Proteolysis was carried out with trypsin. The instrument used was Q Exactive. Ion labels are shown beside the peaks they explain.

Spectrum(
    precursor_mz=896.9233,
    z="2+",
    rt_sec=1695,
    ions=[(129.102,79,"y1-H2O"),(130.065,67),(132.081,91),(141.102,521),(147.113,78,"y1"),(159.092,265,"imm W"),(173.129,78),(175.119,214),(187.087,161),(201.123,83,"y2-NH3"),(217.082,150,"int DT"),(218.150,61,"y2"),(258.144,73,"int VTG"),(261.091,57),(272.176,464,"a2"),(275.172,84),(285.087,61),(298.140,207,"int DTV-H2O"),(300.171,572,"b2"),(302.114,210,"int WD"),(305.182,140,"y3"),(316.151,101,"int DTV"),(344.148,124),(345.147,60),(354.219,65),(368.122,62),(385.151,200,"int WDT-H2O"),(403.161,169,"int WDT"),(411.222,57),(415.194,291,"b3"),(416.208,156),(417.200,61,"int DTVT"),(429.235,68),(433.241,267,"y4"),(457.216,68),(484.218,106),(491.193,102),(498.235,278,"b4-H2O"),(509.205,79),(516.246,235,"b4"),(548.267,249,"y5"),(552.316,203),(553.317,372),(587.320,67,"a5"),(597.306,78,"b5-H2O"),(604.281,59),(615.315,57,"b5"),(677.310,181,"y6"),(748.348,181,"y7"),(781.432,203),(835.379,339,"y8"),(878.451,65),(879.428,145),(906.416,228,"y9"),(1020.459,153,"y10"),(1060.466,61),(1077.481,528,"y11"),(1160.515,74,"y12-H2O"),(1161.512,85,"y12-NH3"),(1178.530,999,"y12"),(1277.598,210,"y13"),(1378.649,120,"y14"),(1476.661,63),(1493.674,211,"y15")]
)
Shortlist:
  LWDTVTGNASAEDQSAK (firm)
Modified residues: none | Molecular formula: C75H117N21O30 | Precursor error: +2.5 ppm | Matched intensity: 69% | Cleavages seen: 15 of 16 | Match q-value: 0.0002 | Observed mass: 1791.832 Da | Order taken from the database: L1-W2